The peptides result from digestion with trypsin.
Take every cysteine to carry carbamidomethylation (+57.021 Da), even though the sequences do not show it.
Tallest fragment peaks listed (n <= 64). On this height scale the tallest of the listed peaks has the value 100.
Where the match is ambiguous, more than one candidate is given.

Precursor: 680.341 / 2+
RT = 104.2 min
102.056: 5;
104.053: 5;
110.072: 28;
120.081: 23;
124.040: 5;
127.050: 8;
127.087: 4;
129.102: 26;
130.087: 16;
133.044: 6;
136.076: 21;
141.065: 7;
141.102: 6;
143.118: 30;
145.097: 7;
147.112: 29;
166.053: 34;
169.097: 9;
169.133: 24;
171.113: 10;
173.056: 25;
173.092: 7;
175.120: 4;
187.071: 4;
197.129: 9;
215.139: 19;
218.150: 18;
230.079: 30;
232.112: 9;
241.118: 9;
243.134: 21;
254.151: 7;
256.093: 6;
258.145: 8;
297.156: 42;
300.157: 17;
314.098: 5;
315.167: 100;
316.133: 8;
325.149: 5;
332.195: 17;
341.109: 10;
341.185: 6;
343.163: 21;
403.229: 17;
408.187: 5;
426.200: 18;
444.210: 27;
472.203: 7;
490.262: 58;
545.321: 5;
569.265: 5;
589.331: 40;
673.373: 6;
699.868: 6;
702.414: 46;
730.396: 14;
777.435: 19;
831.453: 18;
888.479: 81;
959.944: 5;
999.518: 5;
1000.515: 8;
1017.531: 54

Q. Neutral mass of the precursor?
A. Neutral mass: 1358.667 Da; formula: (m/z − 1.00728) × 2.

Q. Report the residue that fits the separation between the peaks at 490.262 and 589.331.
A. Subtraction gives 99.069, which matches the residue mass of valine (V) (99.068).

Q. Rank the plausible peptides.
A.
  GN[Deamidated]GLEGELVSANAK	0.98

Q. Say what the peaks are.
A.
- 102.056: immonium E
- 129.102: y1-18
- 130.087: y1-17
- 143.118: internal GL-28
- 147.112: y1
- 171.113: internal GL
- 173.056: b2
- 187.071: internal EG
- 215.139: internal LE-28
- 218.150: y2
- 230.079: b3
- 243.134: internal LE
- 258.145: internal VSA
- 300.157: internal GLE
- 315.167: y3-17
- 325.149: b4-18
- 332.195: y3
- 343.163: b4
- 403.229: y4
- 444.210: a5
- 472.203: b5
- 490.262: y5
- 589.331: y6
- 702.414: y7
- 831.453: y8
- 888.479: y9
- 999.518: y10-18
- 1017.531: y10